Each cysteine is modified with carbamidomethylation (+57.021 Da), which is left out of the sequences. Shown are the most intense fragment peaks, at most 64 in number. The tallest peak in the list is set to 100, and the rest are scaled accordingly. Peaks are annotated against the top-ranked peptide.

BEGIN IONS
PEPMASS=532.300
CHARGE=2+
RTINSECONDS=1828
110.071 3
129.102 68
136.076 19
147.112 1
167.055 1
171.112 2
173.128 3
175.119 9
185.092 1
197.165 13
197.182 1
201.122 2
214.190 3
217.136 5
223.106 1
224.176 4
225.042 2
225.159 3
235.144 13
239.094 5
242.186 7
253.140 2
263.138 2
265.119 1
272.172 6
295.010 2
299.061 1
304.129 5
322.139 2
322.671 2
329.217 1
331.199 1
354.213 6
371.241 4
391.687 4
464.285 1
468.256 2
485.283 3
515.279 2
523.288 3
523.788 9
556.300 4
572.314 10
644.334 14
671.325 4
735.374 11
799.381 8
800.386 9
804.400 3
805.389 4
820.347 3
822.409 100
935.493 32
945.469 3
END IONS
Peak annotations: 822.409 (y7); 935.493 (y8); 136.076 (immonium Y); 735.374 (y6); 572.314 (y5); 175.119 (y1); 523.788 (p-NH3²⁺); 242.186 (b2); 354.213 (y3-NH3); 224.176 (b2-H2O); 371.241 (y3); 805.389 (y7-NH3); 214.190 (a2); 804.400 (y7-H2O); 485.283 (y4); 225.159 (b2-NH3); 523.288 (p-H2O²⁺); 173.128 (internal IS-CO); 468.256 (y8²⁺); 201.122 (internal IS); 329.217 (b3)
Suggested sequence: KISYSNPVR
P(correct): 0.99
Modified residues: none | Elemental formula: C47H78N14O14 | Calculated monoisotopic mass: 1062.5822 Da | Matched intensity: 55% | Bond coverage: 7 of 8 | Protein match: Ubiquitin-like modifier-activating enzyme ATG7 (ATG7, O95352) | Protein positions: 389-397 | Species: Homo sapiens

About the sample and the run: Sample from Homo sapiens. The fragmentation method was HCD.